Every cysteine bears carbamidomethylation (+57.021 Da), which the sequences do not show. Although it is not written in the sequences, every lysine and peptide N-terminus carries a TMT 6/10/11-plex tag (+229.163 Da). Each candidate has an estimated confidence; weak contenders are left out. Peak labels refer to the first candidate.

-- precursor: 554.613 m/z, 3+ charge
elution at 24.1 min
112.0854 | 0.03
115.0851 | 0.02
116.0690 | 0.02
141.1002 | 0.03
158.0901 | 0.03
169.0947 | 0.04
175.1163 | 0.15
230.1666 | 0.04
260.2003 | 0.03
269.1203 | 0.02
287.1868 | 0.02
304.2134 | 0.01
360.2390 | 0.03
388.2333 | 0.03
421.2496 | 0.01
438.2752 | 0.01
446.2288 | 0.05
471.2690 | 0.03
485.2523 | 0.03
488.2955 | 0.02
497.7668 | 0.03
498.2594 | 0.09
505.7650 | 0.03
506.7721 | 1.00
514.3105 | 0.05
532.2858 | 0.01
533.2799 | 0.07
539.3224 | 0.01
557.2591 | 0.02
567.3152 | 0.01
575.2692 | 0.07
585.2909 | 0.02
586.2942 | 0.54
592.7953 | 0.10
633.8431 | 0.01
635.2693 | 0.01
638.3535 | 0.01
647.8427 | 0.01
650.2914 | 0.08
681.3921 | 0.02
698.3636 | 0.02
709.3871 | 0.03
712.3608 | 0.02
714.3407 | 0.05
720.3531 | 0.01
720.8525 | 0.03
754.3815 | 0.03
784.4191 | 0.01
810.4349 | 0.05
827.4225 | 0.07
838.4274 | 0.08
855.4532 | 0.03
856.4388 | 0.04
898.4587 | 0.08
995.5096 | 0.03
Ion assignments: 112.0854 imm(R-NH3), 141.1002 int(PA-CO), 158.0901 y1-NH3, 169.0947 int(PA), 175.1163 y1, 230.1666 cleaved tag, 287.1868 b1, 360.2390 a2, 388.2333 b2, 438.2752 int(PALR), 446.2288 y4, 471.2690 b3-CH4SO, 497.7668 y9-H2O++, 498.2594 y9-NH3++, 506.7721 y9++, 533.2799 prec-CH4SO+++, 557.2591 y5-H2O, 567.3152 int(PALRE), 575.2692 y5, 586.2942 b4-CH4SO, 638.3535 int(PALREA), 650.2914 b4, 714.3407 y6-NH3, 754.3815 b6-CH4SO, 827.4225 y7-NH3, 898.4587 y8-NH3, 995.5096 y9-NH3
Best candidate: GTM[+15.9949]DPALREAAER
Certainty: 99%
Monoisotopic mass: 1660.8406 Da
Intensity explained: 77%
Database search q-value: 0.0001
Source protein: Importin-7 (Ipo7, Q9EPL8)
Protein positions: 12-24
Order not fixed by the main ion series: M3-D4, P5-R8, A10-E12

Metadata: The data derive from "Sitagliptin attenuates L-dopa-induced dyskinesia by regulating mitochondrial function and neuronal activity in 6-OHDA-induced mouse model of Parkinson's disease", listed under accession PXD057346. Organism of origin: Mus musculus. Experimental condition: run type: fraction series; material: striatum; mixed conditions: vehicle + L-dopa and sitagliptin + L-dopa; fraction: fraction 01. The protease used was trypsin. MS instrument: Orbitrap Exploris 240 | fragmentation: HCD.